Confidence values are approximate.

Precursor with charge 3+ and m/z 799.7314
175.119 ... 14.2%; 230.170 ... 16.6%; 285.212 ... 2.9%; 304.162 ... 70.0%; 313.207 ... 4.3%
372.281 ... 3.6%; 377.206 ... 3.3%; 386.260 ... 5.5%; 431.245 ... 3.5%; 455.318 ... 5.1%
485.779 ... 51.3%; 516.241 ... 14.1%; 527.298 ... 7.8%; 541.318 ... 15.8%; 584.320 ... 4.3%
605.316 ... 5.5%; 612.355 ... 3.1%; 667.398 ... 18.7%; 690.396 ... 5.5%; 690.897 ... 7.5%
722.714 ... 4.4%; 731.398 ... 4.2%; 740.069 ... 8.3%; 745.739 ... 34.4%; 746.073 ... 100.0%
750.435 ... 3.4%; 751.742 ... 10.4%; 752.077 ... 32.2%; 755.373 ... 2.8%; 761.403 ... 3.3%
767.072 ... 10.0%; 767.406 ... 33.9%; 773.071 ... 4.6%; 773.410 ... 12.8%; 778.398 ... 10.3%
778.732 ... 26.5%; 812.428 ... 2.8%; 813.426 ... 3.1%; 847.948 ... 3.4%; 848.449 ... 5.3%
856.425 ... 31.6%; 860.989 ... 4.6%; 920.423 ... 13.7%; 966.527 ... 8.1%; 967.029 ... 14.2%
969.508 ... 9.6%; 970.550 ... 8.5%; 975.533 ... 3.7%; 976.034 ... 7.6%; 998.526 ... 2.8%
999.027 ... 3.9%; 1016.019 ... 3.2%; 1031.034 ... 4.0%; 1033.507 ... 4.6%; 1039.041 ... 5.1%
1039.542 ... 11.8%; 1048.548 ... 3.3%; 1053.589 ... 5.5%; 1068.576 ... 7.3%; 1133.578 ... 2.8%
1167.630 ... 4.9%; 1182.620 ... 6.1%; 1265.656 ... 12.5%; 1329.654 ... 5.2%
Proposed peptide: [TMT6plex]-M[Oxidation]LDAEDIVNT[Phospho]PK[TMT6plex]PDER
Confidence in the match: 0.99
Modifications: a TMT 6/10/11-plex tag on the N-terminus, oxidation on M1, phosphorylation on T10 and a TMT 6/10/11-plex tag on K12
Chemical formula: C93[13C]8H168N23[15N]2O37PS
Precursor mass error: +1.0 ppm
Protein: Alpha-actinin-2 (Actn2, Q9JI91)
Position in protein: 228-243
Neutral mass: 2396.172 Da
Residues the ladder does not order: L2-D3, A4-D6, V8-T10, P11-K12, P13-D14
Annotated peaks: 304.162 y2 | 485.779 y6^2+ | 856.425 b6-CH4SO | 778.732 p-CH4SO^3+ isotope | 667.398 int. PK[TMT6plex]PD | 230.170 whole tag | 541.318 b3-CH4SO | 175.119 y1 | 516.241 y4 | 920.423 b6 | 778.398 p-CH4SO^3+ | 767.072 p-H3PO4^3+ | 969.508 b7-CH4SO | 970.550 y6 | 527.298 y7-H3PO4^2+ | 690.897 y10-H3PO4^2+ isotope | 1068.576 b8-CH4SO | 1182.620 b9-CH4SO | 1053.589 y7-H3PO4 | 605.316 b3 | 690.396 y10-H3PO4^2+ | 848.449 y13-H3PO4^2+ isotope | 1329.654 b10-H3PO4 | 1167.630 y8-H3PO4 | 1033.507 b7 | 584.320 y8-H3PO4^2+ | 999.027 b14-H3PO4^2+ isotope | 847.948 y13-H3PO4^2+ | 377.206 b1 | 612.355 b4-CH4SO | 998.526 b14-H3PO4^2+ | 812.428 y12-H3PO4^2+

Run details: The biological source of the sample is Mus musculus. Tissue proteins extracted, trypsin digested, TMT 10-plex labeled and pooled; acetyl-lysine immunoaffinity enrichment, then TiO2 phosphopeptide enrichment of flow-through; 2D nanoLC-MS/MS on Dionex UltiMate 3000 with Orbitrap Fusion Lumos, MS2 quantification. Sample details: strain: C57BL/6J; material: quadriceps muscle; extract: TiO2 phosphopeptide enrichment (acetyl-lysine flow-through); sex: female; mixed groups: young, aged, aged + Corylin, pooled reference. Enzyme: trypsin. The mass spectrometer was Orbitrap Fusion Lumos.